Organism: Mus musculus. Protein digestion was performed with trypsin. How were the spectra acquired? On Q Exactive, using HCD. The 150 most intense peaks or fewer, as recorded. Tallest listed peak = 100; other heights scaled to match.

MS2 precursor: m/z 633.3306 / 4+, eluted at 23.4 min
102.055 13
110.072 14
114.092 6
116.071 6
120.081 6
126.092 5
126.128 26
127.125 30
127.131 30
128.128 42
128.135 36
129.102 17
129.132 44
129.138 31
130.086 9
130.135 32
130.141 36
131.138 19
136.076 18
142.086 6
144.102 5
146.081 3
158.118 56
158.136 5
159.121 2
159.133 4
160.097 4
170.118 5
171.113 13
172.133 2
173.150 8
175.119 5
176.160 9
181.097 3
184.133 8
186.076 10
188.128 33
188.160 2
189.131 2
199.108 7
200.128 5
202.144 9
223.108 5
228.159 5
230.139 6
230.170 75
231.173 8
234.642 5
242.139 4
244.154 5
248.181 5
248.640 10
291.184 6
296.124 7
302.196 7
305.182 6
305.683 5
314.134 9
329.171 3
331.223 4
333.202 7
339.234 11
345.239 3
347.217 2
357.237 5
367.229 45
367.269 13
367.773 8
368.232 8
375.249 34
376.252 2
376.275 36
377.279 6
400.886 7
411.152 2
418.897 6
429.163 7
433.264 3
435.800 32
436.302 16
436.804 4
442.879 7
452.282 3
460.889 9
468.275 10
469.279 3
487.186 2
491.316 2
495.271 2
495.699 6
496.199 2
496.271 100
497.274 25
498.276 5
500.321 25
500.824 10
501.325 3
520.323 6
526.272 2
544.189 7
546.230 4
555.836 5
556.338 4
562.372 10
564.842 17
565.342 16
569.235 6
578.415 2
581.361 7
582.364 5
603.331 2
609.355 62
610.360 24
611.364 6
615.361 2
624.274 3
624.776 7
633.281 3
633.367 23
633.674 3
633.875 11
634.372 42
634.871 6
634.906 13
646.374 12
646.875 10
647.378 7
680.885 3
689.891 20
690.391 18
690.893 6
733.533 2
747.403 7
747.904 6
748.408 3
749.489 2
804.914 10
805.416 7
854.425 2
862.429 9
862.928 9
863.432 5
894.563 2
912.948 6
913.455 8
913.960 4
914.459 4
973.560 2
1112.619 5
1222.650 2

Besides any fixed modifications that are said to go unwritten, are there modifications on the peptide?
Yes, list a TMT 6/10/11-plex tag on the N-terminus, a TMT 6/10/11-plex tag on K14 and a TMT 6/10/11-plex tag on K15.

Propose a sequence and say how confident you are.
(+229.16)-HELPTDDDSYEEHK(+229.16)K(+229.16) (prob. 0.99)

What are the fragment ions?
imm E: 102.06
imm H: 110.07
reporter: 126.13
reporter: 127.13
reporter: 127.13
reporter: 128.13
reporter: 128.14
reporter: 129.13
reporter: 129.14
reporter: 130.14
reporter: 130.14
reporter: 131.14
imm Y: 136.08
int(PT-CO): 171.11
int(PT-H2O): 181.10
int(PT): 199.11
tag ion: 230.17
tag ion M+1: 231.17
b2++: 248.64
int(PTD-H2O): 296.12
b3++: 305.18
int(PTD): 314.13
a1: 339.23
b1: 367.23
y2++: 367.27
y2++ M+1: 367.77
b1 M+1: 368.23
y1: 376.28
y1 M+1: 377.28
int(PTDD): 429.16
y3++: 435.80
y3++ M+1: 436.30
y3++ M+2: 436.80
a2: 468.28
a2 M+1: 469.28
y4-H2O++: 491.32
b2: 496.27
b2 M+1: 497.27
b2 M+2: 498.28
y4++: 500.32
y4++ M+1: 500.82
y4++ M+2: 501.33
int(PTDDD): 544.19
y5-H2O++: 555.84
y5-H2O++ M+1: 556.34
y5++: 564.84
y5++ M+1: 565.34
a3: 581.36
a3 M+1: 582.36
b3: 609.36
b3 M+1: 610.36
b3 M+2: 611.36
y6++: 646.37
y6++ M+1: 646.88
y6++ M+2: 647.38
y7-H2O++: 680.89
y7++: 689.89
y7++ M+1: 690.39
y7++ M+2: 690.89
y2: 733.53
y8++: 747.40
y8++ M+1: 747.90
y8++ M+2: 748.41
y9++: 804.91
y9++ M+1: 805.42
y10++: 862.43
y10++ M+1: 862.93
y10++ M+2: 863.43
y11++: 912.95
y11++ M+1: 913.46
y11++ M+2: 913.96
y11++ M+3: 914.46

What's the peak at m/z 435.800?
m/z 435.800 is due to y3++, that is, the last 3 residues (HKK), charge 2+.

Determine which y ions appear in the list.
y1, y2, y3, y4, y5, y6, y7, y8, y9, y10 and y11.